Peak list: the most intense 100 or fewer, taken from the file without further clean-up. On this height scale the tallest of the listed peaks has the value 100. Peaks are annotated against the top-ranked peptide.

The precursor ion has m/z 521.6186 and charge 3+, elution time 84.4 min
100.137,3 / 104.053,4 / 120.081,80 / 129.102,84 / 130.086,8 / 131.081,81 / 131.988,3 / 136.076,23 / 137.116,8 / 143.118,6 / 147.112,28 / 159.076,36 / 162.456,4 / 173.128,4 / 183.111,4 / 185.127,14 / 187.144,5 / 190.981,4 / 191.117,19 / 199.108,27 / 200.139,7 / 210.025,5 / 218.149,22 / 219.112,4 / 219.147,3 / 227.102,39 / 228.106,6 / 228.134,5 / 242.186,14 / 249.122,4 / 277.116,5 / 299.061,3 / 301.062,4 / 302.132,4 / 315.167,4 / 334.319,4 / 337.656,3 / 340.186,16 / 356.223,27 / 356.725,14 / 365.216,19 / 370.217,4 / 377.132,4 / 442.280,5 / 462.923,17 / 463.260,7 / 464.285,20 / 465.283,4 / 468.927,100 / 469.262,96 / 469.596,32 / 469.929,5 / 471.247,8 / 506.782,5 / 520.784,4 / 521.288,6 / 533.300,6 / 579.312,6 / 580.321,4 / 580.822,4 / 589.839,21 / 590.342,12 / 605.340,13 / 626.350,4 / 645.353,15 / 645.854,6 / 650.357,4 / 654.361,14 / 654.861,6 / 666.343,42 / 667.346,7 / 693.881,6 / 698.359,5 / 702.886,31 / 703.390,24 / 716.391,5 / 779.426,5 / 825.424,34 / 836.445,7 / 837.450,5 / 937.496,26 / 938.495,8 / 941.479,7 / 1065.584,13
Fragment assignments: 147.112: y(1) +K, 218.149: y(2) +A, 365.216: y(3) +F, 183.111: y(3)(2+), 464.285: y(4) +V, 579.312: y(5) +D, 666.343: y(6) +S, 779.426: y(7) +I, 836.445: y(8) +G, 937.496: y(9) +T, 1065.584: y(10) +K, 533.300: y(10)(2+), 589.839: y(11)(2+) +L, 654.361: y(12)(2+) +E, 702.886: y(13)(2+) +P, 468.927: y(13)(3+), 159.076: b(2) +SA, 626.350: b(6), 129.102: y(1)-H2O, 130.086: y(1)-NH3, 200.139: y(2)-H2O, 645.353: y(12)-H2O(2+), 693.881: y(13)-H2O(2+), 131.081: a(2), 228.134: a(3), 191.117: internal-FA-CO, 199.108: internal-PE-CO, 219.112: internal-FA, 227.102: internal-PE, 242.186: internal-LK, 302.132: internal-SDV, 340.186: internal-PEL, 120.081: imm. F, 228.106: internal-PE M+1, 469.262: y(13)(3+) M+1, 469.596: y(13)(3+) M+2, 469.929: y(13)(3+) M+3, 580.321: y(5) M+1, 590.342: y(11)(2+) M+1, 645.854: y(12)-H2O(2+) M+1, 654.861: y(12)(2+) M+1, 667.346: y(6) M+1, 703.390: y(13)(2+) M+1, 837.450: y(8) M+1, 938.495: y(9) M+1
Match: SAPELKTGISDVFAK (confidence 99%)
Calculated monoisotopic mass: 1561.8352 Da; Precursor error: -0.8 ppm; Share of listed intensity explained: 78%; Source protein: Nucleolin (NCL, P19338); Location: 319-333; Observed mass: 1561.834 Da; Residues the ladder does not order: S1-A2

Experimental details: Source species: Homo sapiens. Sample conditions: material: UPS1 protein standard spike-in; dose: 300 fmol UPS1; method: Q Exactive shotgun LC-MS/MS. Digestion of the proteins employed trypsin. The technique used to fragment the peptides was HCD.